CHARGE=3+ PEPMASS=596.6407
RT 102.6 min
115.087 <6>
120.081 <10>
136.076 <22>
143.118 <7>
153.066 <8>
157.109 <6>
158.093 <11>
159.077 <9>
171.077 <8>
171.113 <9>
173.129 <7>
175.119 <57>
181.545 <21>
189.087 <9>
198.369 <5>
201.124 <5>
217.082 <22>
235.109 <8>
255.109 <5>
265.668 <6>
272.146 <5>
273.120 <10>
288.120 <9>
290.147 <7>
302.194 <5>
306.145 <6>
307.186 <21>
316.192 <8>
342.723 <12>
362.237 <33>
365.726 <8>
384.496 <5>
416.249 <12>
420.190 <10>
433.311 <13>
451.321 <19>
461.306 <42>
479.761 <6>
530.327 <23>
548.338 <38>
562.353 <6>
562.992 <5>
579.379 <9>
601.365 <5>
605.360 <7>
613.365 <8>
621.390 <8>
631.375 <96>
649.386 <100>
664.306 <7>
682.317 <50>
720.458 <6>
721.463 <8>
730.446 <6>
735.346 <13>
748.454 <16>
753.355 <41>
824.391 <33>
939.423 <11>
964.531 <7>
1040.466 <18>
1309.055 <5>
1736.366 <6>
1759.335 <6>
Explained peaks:
175.119,y1
290.147,y2
682.317,y6
753.355,y7
824.391,y8
939.423,y9
1040.466,y10
664.306,y13^2
362.237,b1
461.306,b2
548.338,b3
649.386,b4
748.454,b5
964.531,b7
157.109,y1-H2O
158.093,y1-NH3
273.120,y2-NH3
420.190,y3-NH3
735.346,y7-H2O
530.327,b3-H2O
631.375,b4-H2O
730.446,b5-H2O
433.311,a2
621.390,a4
720.458,a5
159.077,internal AS
171.077,internal ST-H2O
173.129,internal TV-CO
189.087,internal ST
201.124,internal TV
217.082,internal TD
288.120,internal TDA
306.145,internal GTF
120.081,imm F
Candidates, best first:
1) (+304.21)-GVSTVTDAASGTFDR [0.99]
Mods: a TMTpro tag on the N-terminus; Precursor mass error: -1.1 ppm; Matched intensity: 74%; Backbone bonds with an ion: 11 of 14; From protein: BCAS3 microtubule associated cell migration factor (Bcas3, Q8CCN5); Protein's organism: Mus musculus

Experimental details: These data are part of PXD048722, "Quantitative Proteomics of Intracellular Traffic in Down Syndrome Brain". The specimen is from Mus musculus. Experimental condition: strain: Ts65Dn x B6C3F1 offspring; material: cerebral cortex synaptic fraction; extract: Triton-insoluble synaptic fraction. Protease: trypsin. Acquisition instrument: Orbitrap Fusion.